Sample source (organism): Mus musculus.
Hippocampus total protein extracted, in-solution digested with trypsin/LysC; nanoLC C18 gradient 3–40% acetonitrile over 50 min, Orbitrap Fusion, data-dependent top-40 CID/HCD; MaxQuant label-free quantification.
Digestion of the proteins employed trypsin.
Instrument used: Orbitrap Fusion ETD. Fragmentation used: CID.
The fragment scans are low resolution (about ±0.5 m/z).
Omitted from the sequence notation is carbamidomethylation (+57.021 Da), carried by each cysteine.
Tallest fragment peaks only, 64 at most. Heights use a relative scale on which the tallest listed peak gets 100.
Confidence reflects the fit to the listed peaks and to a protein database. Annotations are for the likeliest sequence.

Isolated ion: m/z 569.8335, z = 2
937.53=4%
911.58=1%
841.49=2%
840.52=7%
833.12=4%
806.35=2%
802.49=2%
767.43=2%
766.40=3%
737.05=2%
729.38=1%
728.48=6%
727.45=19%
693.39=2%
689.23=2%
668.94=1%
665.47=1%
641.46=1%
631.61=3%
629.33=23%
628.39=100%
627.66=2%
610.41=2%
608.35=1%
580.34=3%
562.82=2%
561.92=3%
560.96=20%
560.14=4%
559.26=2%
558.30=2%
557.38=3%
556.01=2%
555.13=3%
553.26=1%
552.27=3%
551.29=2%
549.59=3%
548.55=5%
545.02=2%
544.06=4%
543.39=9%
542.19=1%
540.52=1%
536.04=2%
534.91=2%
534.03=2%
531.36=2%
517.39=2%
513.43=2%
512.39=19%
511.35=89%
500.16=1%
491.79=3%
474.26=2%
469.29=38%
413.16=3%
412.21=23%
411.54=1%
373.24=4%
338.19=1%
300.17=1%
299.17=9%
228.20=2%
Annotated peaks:
- y3 +PTR, 373.24
- y4 +T, 474.26
- y5 +G, 531.36
- y6 +P, 628.39
- y7 +V, 727.45
- y8 +L, 840.52
- b2 +[+43.0058]-AL, 228.20
- b3 +A, 299.17
- b4 +L, 412.21
- b5 +V, 511.35
- b8 +PGT, 766.40
- p-H2O^2, 560.96
- b4+i, 413.16
- b5+i, 512.39
- y6+i, 629.33
- y7+i, 728.48
- b8+i, 767.43
- y8+i, 841.49
Best hit: [+43.0058]-ALALVPGTPTR, probability 0.90
Chemical formula: C50H87N15O15 | Error: +1.6 ppm | Matched intensity: 70% | Protein: Microtubule-associated protein 1A (Map1a, Q9QYR6) | Species: Mus musculus | Order not fixed by the main ion series: A1-L2, P9-R11